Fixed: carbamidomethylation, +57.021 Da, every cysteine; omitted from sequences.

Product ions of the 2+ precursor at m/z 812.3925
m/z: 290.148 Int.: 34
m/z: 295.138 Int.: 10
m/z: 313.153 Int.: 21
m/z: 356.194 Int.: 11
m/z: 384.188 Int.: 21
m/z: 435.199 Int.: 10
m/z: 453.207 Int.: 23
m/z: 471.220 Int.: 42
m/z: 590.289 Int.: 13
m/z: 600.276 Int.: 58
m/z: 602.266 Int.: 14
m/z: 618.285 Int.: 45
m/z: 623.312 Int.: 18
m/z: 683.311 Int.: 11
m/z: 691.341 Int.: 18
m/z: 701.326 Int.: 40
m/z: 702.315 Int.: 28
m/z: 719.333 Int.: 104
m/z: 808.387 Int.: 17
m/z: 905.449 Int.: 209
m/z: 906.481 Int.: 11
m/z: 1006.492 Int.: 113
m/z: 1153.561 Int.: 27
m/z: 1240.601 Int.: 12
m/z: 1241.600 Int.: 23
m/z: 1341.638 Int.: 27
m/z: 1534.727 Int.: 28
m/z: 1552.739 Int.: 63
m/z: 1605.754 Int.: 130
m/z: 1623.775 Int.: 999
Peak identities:
290.148,y2 +DR
453.207,y3 +Y
623.312,y5 +GL
808.387,y7 +GQ
905.449,y8 +P
1006.492,y9 +T
1153.561,y10 +F
1240.601,y11 +S
1341.638,y12 +T
1552.739,y14 +PN
384.188,b4
471.220,b5 +S
618.285,b6 +F
719.333,b7 +T
435.199,y3-H2O
1534.727,y14-H2O
600.276,b6-H2O
701.326,b7-H2O
702.315,b7-NH3
356.194,a4
590.289,a6
691.341,a7
1623.775,parent
295.138,internal PNT-H2O
313.153,internal PNT
ID: APNTSFTPGQGLYDR, confident
PTMs: none
Elemental formula: C71H106N20O24
Calculated mass: 1622.7689 Da
Precursor mass error: +1.0 ppm
Matched intensity: 91%
Source protein: TonB-dependent receptor (CCNA_03444, A0A0H3CDA5)
Residues: 432-446
Protein's organism: Caulobacter vibrioides

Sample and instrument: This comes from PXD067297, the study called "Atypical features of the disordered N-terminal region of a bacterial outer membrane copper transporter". Sampled organism(s): Caulobacter vibrioides NA1000. Sample details: strain: NA1000; medium: PYE. Proteins were proteolysed with trypsin. Which instrument? timsTOF Pro.